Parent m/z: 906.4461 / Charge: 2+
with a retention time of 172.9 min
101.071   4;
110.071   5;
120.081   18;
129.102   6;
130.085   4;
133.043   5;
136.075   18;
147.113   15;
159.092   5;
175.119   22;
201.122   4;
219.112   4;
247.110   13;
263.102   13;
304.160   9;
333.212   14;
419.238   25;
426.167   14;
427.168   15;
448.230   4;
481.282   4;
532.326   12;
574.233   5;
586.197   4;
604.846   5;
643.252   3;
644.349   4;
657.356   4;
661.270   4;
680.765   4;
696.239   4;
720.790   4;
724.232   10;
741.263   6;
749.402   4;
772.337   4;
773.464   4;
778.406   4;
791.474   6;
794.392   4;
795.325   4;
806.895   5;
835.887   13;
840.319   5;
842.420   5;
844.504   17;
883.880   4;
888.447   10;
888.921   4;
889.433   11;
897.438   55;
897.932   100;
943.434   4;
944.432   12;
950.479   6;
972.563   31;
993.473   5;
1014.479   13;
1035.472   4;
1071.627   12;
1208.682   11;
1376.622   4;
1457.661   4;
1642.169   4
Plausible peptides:
#1 QAC[Carbamidomethyl]EDHVQAQILPFR, 99%
Mods: carbamidomethylation on C3; Chemical formula: C78H122N24O24S; Theoretical neutral mass: 1810.8785 Da; Error: -0.4 ppm; Explained intensity: 56%; Backbone bonds with an ion: 10 of 14; Protein match: Cullin-4A (CUL4A, Q13619); Protein positions: 108-122; Species: Homo sapiens; Observed mass: 1810.878 Da; Residues the ladder does not order: C3-D5, Q10-I11, P13-F14
Marked peaks: 101.071 = a1 | 110.071 = H immonium | 120.081 = F immonium | 133.043 = C(cam) immonium | 175.119 = y1 | 419.238 = y3 | 532.326 = y4 | 586.197 = b5-18 | 604.846 = y10^2 | 724.232 = b6-17 | 741.263 = b6 | 773.464 = y6 | 806.895 = y13^2 | 840.319 = b7 | 842.420 = y14^2 | 844.504 = y7 | 897.438 = precursor-18^2 | 897.932 = precursor-17^2 | 972.563 = y8 | 1071.627 = y9 | 1208.682 = y10 | 1376.622 = b12-17

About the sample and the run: The sample was obtained from Homo sapiens. The digesting enzyme was trypsin. Precursors were fragmented using HCD.